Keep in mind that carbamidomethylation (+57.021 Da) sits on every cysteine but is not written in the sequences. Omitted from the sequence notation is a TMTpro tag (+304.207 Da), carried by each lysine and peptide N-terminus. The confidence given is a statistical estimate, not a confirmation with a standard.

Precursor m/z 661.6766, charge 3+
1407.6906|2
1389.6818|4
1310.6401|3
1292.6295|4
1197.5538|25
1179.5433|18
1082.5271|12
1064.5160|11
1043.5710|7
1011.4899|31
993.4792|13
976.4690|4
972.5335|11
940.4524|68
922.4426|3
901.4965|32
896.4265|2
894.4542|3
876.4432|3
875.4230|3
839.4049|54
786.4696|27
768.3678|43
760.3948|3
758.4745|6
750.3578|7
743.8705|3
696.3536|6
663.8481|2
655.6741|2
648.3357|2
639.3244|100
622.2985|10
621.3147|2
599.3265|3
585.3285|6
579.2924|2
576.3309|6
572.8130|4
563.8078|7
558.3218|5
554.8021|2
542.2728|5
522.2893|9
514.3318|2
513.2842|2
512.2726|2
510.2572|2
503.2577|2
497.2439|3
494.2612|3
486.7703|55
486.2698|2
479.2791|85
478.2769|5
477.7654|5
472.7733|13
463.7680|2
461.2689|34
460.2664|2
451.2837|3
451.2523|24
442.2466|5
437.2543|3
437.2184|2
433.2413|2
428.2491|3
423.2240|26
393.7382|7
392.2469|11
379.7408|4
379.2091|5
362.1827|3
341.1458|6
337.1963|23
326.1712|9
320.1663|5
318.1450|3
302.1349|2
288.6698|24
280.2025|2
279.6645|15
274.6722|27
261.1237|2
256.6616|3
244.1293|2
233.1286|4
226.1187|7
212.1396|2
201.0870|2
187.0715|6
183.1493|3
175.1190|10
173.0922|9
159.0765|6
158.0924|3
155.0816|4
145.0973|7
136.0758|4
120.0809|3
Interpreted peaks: {"175.12": "y1 +R", "379.21": "y3 +GF", "542.27": "y4 +Y", "639.32": "y5 +P", "320.17": "y5^2", "768.37": "y6 +E", "839.40": "y7 +A", "940.45": "y8 +T", "1011.49": "y9 +A", "1082.53": "y10 +A", "1197.55": "y11 +D", "1310.64": "y12 +I", "1407.69": "y13 +P", "392.25": "b1 +S", "479.28": "b2 +S", "576.33": "b3 +P", "786.47": "b5 +PI", "901.50": "b6 +D", "972.53": "b7 +A", "1043.57": "b8 +A", "158.09": "y1-NH3", "362.18": "y3-NH3", "622.30": "y5-NH3", "750.36": "y6-H2O", "922.44": "y8-H2O", "993.48": "y9-H2O", "497.24": "y9-H2O^2", "1064.52": "y10-H2O", "1179.54": "y11-H2O", "1292.63": "y12-H2O", "1389.68": "y13-H2O", "743.87": "y14-H2O^2", "461.27": "b2-H2O", "558.32": "b3-H2O", "451.28": "a2", "758.47": "a5", "655.67": "parent-H2O^3", "145.10": "int. AT-CO", "155.08": "int. AT-H2O", "159.08": "int. DA-CO", "173.09": "int. AT", "187.07": "int. DA", "201.09": "int. AE", "226.12": "int. AAT-H2O", "233.13": "int. PY-CO", "244.13": "int. AAT", "261.12": "int. PY", "302.13": "int. TAE", "318.15": "int. PYG", "326.17": "int. PID", "423.22": "int. PPID", "494.26": "int. PPIDA", "120.08": "imm(F)", "136.08": "imm(Y)"}
Best candidate: SSPPIDAATAEPYGFR
Certainty: 99%
Molecular formula: C83[13C]7H136N20[15N]2O28; Mass error: +0.5 ppm; Source protein: Microtubule-associated protein 1B (Map1b, P14873); Location: 1814-1829; Neutral mass: 1982.008 Da

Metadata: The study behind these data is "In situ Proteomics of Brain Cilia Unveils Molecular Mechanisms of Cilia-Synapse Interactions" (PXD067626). Taxon: Mus musculus. The sample: extract: streptavidin-enriched biotinylated proteins; fraction: fraction 4. Enzymatic digestion was performed using trypsin. Ions fragmented via HCD.